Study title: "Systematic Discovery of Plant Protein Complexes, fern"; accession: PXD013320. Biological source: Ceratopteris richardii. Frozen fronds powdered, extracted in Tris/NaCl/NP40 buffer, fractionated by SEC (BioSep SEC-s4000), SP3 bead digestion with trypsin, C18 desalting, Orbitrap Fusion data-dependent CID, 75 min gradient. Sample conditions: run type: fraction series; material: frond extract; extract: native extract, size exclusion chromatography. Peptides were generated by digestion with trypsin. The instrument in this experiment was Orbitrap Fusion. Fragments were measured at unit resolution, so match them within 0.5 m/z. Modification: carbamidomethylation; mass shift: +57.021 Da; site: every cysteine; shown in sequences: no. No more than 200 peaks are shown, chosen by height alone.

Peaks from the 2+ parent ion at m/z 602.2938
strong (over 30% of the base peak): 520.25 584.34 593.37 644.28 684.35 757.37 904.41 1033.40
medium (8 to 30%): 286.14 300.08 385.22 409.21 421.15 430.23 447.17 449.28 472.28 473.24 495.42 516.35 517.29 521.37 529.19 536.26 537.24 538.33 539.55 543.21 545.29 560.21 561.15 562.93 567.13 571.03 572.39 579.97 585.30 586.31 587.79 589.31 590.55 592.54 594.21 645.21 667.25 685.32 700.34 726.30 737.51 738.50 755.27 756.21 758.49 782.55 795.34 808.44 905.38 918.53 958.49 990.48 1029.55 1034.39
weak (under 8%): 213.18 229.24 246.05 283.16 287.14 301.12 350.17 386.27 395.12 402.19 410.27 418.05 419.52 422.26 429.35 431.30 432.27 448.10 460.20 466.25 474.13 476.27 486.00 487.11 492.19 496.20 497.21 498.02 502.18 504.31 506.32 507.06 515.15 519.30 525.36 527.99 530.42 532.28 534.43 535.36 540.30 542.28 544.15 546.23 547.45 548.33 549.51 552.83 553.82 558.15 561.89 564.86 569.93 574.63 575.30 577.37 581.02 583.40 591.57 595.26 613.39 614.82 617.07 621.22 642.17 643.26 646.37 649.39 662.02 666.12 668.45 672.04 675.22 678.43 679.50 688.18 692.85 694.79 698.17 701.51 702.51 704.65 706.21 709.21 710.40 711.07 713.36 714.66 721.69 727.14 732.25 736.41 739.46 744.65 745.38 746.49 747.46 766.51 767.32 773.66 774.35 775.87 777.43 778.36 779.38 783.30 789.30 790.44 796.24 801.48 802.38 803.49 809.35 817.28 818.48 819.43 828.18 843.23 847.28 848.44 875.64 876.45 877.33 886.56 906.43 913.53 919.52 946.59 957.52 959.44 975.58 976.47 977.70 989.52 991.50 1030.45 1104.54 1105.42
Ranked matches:
1. VADYAFQYAR, probability 99%
Modified residues: none | Elemental formula: C56H78N14O16 | Error: +0.9 ppm | Explained intensity: 30% | Bonds covered: 8 of 9 | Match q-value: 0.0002 | From protein: Isopropylmalate dehydrogenase-like domain-containing protein (KP509_04G014500, A0A8T2UQF2) | Protein's organism: Ceratopteris richardii | Residues whose order the peaks leave open: V1-A2
Marked peaks: {"246.05": "y2+", "286.14": "b3+", "409.21": "y3+", "421.15": "a4+", "449.28": "b4+", "502.18": "b5-H2O+", "517.29": "y8++", "520.25": "b5+", "521.37": "b5+ M+1", "537.24": "y4+", "538.33": "y4+ M+1", "593.37": "precursor-H2O++", "667.25": "b6+", "684.35": "y5+", "685.32": "y5+ M+1", "755.27": "y6+", "756.21": "y6+ M+1", "778.36": "b7-NH3+", "779.38": "b7-NH3+ M+1", "795.34": "b7+", "796.24": "b7+ M+1", "918.53": "y7+", "919.52": "y7+ M+1", "958.49": "b8+", "959.44": "b8+ M+1", "1029.55": "b9+", "1030.45": "b9+ M+1", "1033.40": "y8+", "1034.39": "y8+ M+1"}